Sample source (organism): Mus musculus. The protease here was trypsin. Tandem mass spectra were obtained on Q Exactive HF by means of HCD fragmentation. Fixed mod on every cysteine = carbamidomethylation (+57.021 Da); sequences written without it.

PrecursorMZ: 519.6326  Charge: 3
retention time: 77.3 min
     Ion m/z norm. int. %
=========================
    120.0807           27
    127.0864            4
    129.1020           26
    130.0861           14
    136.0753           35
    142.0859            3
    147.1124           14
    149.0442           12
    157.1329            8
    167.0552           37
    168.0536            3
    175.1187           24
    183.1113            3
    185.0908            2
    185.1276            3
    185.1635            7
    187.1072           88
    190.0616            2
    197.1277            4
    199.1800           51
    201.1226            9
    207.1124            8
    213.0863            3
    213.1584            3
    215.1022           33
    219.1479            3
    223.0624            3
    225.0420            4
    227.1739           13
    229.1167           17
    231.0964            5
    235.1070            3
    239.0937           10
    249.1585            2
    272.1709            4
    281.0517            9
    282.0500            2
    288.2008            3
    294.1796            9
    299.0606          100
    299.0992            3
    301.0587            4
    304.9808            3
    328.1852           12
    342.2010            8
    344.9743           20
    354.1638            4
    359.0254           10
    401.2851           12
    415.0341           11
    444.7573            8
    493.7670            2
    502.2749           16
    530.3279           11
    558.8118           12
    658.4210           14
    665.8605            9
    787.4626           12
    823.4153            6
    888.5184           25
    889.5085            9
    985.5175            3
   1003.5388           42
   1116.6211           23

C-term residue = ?
R, that is, arginine.

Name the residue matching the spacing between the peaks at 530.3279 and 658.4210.
Difference 128.0931, in line with lysine (K) (residue mass 128.0950).

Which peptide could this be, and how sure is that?
LLDVLDTEKELLR, probability 99%

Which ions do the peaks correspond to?
175.1187: y1
199.1800: a2
227.1739: b2
288.2008: y2
328.1852: int. LDV
342.2010: b3
401.2851: y3
444.7573: y7(2+)
502.2749: y8(2+)
530.3279: y4
558.8118: y9(2+)
658.4210: y5
665.8605: y11(2+)
787.4626: y6
888.5184: y7
985.5175: y8-H2O
1003.5388: y8
1116.6211: y9

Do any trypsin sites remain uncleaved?
Yes, 1; the enzyme did not cut after K9.